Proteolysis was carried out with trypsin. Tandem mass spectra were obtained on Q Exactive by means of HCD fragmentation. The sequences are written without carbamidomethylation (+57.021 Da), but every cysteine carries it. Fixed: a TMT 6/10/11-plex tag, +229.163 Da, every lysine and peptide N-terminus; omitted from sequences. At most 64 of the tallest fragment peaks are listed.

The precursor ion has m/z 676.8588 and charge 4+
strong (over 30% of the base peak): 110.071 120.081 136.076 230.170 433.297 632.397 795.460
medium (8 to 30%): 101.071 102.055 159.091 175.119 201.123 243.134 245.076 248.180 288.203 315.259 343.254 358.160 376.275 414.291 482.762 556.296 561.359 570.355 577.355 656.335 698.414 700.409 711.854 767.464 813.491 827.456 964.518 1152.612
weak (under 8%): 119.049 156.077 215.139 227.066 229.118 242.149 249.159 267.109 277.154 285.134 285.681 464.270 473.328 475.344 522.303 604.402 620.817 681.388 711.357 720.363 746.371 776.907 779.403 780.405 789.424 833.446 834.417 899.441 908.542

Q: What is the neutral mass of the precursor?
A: Multiplying (m/z − 1.00728) by 4 gives a neutral mass of 2703.406 Da.

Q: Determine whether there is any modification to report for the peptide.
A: Modifications to report: none.

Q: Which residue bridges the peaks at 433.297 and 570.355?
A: The gap comes to 137.058. The residue that fits is histidine (H), residue mass 137.059.

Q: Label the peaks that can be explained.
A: y1 at 376.275; y2 at 433.297; y3 at 570.355; y3 2+ at 285.681; y4 at 698.414; y5 at 827.456; y6 at 964.518; y6 2+ at 482.762; y7 2+ at 556.296; y8 2+ at 620.817; y9 2+ at 656.335; y10 2+ at 720.363; y11 2+ at 776.907; y12 2+ at 834.417; b1 at 343.254; b2 at 414.291; b3 at 561.359; b4 at 632.397; b5 at 795.460; b6 at 908.542; b8 at 1152.612; y4-NH3 at 681.388; y10-H2O 2+ at 711.357; y10-NH3 2+ at 711.854; a1 at 315.259; a4 at 604.402; a5 at 767.464; DL-CO internal at 201.123; LE-CO internal at 215.139; ED-H2O internal at 227.066; DL internal at 229.118; LQ internal at 242.149; LE internal at 243.134; ED internal at 245.076; YL-CO internal at 249.159; HE internal at 267.109; YL internal at 277.154; FH internal at 285.134; LED internal at 358.160; imm Q at 101.071; imm E at 102.055; imm H at 110.071; imm F at 120.081; imm Y at 136.076; intact tag at 230.170

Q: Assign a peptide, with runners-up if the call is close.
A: LAFAYLEDLQAEFHEQHGK [almost certain, 99%]